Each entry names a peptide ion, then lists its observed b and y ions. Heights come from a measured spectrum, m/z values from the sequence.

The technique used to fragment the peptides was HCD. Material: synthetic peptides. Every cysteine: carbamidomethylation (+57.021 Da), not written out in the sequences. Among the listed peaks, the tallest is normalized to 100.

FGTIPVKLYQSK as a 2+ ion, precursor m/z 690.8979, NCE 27
147.1128  4 "y1"
205.0972  4 "b2"
234.1448  9 "y2"
306.1448  42 "b3"
362.2034  3 "y3"
419.2289  7 "b4"
481.7871  26 "y8^2"
525.2667  6 "y4"
538.3292  9 "y9^2"
574.3292  7 "b10^2"
588.8530  4 "y10^2"
617.3637  8 "y11^2"
638.3508  6 "y5"
766.4457  7 "y6"
856.5291  2 "b8"
865.5142  3 "y7"
962.5670  100 "y8"
1019.5924  2 "b9"
1075.6510  3 "y9"
1147.6510  7 "b10"
1234.6830  2 "b11"

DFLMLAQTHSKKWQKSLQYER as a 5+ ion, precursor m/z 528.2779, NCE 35
175.1190  39 "y1"
263.1026  100 "b2"
376.1867  17 "b3"
462.2509  9 "y7^2"
467.2249  13 "y3"
573.3093  13 "y13^3"
595.2834  13 "y4"
606.9918  17 "y14^3"
619.3198  9 "y9^2"
644.0049  30 "b16^3"
649.6780  13 "y15^3"
673.3571  91 "y16^3"
683.3673  4 "y10^2"
708.3675  9 "y5"
711.0518  83 "y17^3"
754.7319  22 "y18^3"
790.9308  13 "y12^2"
795.3995  22 "y6"
859.4603  13 "y13^2"
909.9841  17 "y14^2"
923.4945  9 "y7"

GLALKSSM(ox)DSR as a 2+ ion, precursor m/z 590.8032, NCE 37
171.1128  67 "b2"
175.1190  7 "y1"
242.1499  100 "b3"
262.1510  96 "y2"
355.2340  6 "b4"
377.1779  3 "y3"
413.6898  16 "y7^2"
470.2318  5 "y8^2"
505.7504  6 "y9^2"
524.2133  2 "y4"
562.2924  1 "y10^2"
570.3610  4 "b6"
611.2454  9 "y5"
698.2774  42 "y6"
826.3723  23 "y7"
919.4553  2 "b9"
939.4564  6 "y8"
1010.4935  4 "y9"

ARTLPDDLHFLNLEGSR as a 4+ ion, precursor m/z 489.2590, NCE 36
175.1190  22 "y1"
228.1455  4 "b2"
262.1510  7 "y2"
319.1725  100 "y3"
329.1932  10 "b3"
385.1956  2 "b7^2"
442.2773  27 "b4"
448.2150  50 "y4"
510.2671  72 "b9^2"
561.2991  8 "y5"
583.8013  38 "b10^2"
640.3433  11 "b11^2"
654.3569  8 "b6"
675.3420  6 "y6"
697.3647  20 "b12^2"
753.9068  2 "b13^2"
769.3839  45 "b7"
788.4261  2 "y7"
882.4680  60 "b8"
935.4945  3 "y8"
1019.5269  9 "b9"

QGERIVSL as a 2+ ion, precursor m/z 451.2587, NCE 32
132.1019  100 "y1"
219.1339  58 "y2"
292.6612  5 "b5^2"
385.7114  32 "b7^2"
471.2310  11 "b4"
584.3151  12 "b5"
683.3835  17 "b6"
716.4301  10 "y6"
773.4516  23 "y7"

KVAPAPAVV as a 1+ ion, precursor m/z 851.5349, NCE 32
217.1547  10 "y2"
228.1707  2 "b2"
288.1918  2 "y3"
299.2078  11 "b3"
385.2445  100 "y4"
396.2605  7 "b4"
456.2816  9 "y5"
467.2976  60 "b5"
553.3344  82 "y6"
564.3504  4 "b6"
624.3715  35 "y7"
635.3875  17 "b7"
723.4399  1 "y8"
734.4559  34 "b8"

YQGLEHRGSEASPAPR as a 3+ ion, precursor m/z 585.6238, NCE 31
292.1292  10 "b2"
349.1506  4 "b3"
440.2616  6 "y4"
514.2676  4 "y10^2"
527.2936  2 "y5"
579.2703  1 "b10^2"
582.7971  14 "y11^2"
598.3307  3 "y6"
647.3184  13 "y12^2"
658.3049  2 "b12^2"
703.8604  7 "y13^2"
732.3711  100 "y14^2"
796.4004  13 "y15^2"
871.4268  2 "y9"

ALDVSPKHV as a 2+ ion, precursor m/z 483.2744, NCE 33
118.0863  4 "y1"
185.1284  58 "b2"
240.6501  2 "y4^2"
255.1452  87 "y2"
284.1661  8 "y5^2"
300.1554  70 "b3"
333.7003  9 "y6^2"
383.2401  13 "y3"
391.2138  16 "y7^2"
399.2238  2 "b4"
447.7558  15 "y8^2"
480.2929  68 "y4"
486.2558  1 "b5"
567.3250  64 "y5"
666.3933  31 "y6"
781.4203  100 "y7"
894.5043  3 "y8"

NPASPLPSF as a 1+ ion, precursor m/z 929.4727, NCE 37
166.0863  3 "y1"
212.1030  58 "b2"
253.1183  25 "y2"
283.1401  26 "b3"
350.1711  100 "y3"
370.1721  16 "b4"
463.2551  6 "y4"
467.2249  4 "b5"
560.3079  3 "y5"
580.3090  2 "b6"
647.3399  1 "y6"

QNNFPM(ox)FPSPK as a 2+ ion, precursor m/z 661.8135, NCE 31
147.1128  9 "y1"
243.1088  15 "b2"
244.1656  23 "y2"
331.1976  6 "y3"
357.1517  12 "b3"
428.2504  27 "y4"
483.7413  4 "y8^2"
504.2201  5 "b4"
575.3188  14 "y5"
722.3542  9 "y6"
819.4069  100 "y7"
966.4753  16 "y8"
1080.5183  14 "y9"
1194.5612  4 "y10"

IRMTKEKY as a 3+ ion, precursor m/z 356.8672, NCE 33
182.0812  59 "y1"
270.1924  100 "b2"
310.1761  49 "y2"
315.6914  3 "b5^2"
380.2127  18 "b6^2"
401.2329  25 "b3"
439.2187  18 "y3"
444.2602  18 "b7^2"
478.2551  16 "y7^2"
502.2806  33 "b4"
567.3137  13 "y4"
630.3755  46 "b5"
668.3614  3 "y5"
759.4182  30 "b6"